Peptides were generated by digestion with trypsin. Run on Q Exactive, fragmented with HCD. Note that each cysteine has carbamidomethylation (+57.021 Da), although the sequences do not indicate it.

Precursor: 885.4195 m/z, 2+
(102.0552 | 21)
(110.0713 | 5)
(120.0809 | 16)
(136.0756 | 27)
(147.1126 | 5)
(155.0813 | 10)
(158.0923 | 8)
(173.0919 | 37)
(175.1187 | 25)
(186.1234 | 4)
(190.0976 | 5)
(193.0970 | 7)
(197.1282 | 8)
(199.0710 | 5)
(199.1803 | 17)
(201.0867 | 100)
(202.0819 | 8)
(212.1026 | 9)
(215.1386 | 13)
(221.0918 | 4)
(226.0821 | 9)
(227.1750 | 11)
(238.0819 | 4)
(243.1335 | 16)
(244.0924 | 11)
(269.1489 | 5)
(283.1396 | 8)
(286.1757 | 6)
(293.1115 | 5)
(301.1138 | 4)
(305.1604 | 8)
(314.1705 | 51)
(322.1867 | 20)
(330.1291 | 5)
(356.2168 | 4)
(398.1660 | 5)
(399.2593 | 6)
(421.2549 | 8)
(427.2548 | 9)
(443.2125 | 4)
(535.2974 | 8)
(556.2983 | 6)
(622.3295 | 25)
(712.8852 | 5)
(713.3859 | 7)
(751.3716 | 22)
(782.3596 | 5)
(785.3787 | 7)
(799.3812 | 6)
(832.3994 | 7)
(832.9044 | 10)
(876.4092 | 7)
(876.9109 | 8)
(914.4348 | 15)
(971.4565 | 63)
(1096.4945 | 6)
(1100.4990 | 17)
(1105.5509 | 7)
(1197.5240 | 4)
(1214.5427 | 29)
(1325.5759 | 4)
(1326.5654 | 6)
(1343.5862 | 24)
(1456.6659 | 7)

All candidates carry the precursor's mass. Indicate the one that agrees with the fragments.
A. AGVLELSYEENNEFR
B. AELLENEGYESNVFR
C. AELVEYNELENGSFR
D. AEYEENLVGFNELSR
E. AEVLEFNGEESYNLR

Which one? B, AELLENEGYESNVFR. b and y ions matched to peaks: 2 for A, 18 for B, 6 for C, 3 for D and 3 for E.

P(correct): 99%
Annotation: 175.12 -> y1, 322.19 -> y2, 421.25 -> y3, 535.30 -> y4, 622.33 -> y5, 751.37 -> y6, 914.43 -> y7, 971.46 -> y8, 1100.50 -> y9, 1214.54 -> y10, 1343.59 -> y11, 1456.67 -> y12, 785.38 -> y13(2+), 201.09 -> b2, 314.17 -> b3, 427.25 -> b4, 556.30 -> b5, 799.38 -> b7, 158.09 -> y1-17, 305.16 -> y2-17, 1197.52 -> y10-17, 1325.58 -> y11-18, 1326.57 -> y11-17, 782.36 -> b7-17, 173.09 -> a2, 286.18 -> a3, 399.26 -> a4, 876.41 -> p-18(2+), 876.91 -> p-17(2+), 193.10 -> int GY-28, 199.18 -> int LL-28, 202.08 -> int SN, 215.14 -> int EL-28, 221.09 -> int GY, 226.08 -> int EN-18, 227.18 -> int LL, 243.13 -> int EL, 244.09 -> int EN, 293.11 -> int YE, 301.11 -> int NEG, 356.22 -> int ELL, 102.06 -> immonium E, 120.08 -> immonium F, 136.08 -> immonium Y